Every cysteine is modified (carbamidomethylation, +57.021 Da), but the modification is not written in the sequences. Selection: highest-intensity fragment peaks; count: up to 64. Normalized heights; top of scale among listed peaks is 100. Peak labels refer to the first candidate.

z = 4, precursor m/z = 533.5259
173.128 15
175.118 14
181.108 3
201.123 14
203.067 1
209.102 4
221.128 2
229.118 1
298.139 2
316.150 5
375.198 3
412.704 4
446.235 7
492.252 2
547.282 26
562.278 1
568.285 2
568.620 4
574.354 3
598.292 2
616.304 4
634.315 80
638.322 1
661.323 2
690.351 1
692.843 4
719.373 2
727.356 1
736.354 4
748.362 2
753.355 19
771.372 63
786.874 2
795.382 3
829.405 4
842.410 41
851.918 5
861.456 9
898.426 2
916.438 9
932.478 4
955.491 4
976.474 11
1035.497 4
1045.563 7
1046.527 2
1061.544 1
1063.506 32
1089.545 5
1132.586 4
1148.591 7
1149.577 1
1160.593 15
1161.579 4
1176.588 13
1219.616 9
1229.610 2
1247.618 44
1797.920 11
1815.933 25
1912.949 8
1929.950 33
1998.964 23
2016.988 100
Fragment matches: 175.118 (y1), 375.198 (y3), 446.235 (y4), 547.282 (y5), 634.315 (y6), 771.372 (y7), 842.410 (y8), 955.491 (y9), 492.252 (y13+++), 795.382 (y14++), 568.285 (y15+++), 1815.933 (y16), 201.123 (b2), 316.150 (b3), 1176.588 (b10), 616.304 (y6-H2O), 412.704 (y8-H2O++), 786.874 (y14-NH3++), 1797.920 (y16-H2O), 1912.949 (y17-H2O), 298.139 (b3-H2O), 173.128 (a2), 1148.591 (a10), 181.108 (internal AH-CO), 203.067 (internal SD), 209.102 (internal AH), 229.118 (internal DI)
Best hit: ISDILDRESFIAHSTAAER
Confidence in the match: 99%
Molecular formula: C91H147N27O32
Explained intensity: 49%
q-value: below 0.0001
Source protein: Uncharacterized protein (SMACR_08187, A0A8S8ZLK3)
Protein positions: 700-718
Organism: Sordaria macrospora
Stretches of unproven order: I1-S2, R7-F10, A17-E18

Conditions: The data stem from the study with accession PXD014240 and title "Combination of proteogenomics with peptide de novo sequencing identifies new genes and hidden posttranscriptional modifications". This one is from Sordaria macrospora. Experimental condition: strain: R19027 (wild type); genotype: wild type; genome: PRJNA391581; material: mycelium; time: 7 days; medium: BMM liquid medium; method: trypsin digestion, pH 8. enzyme=trypsin.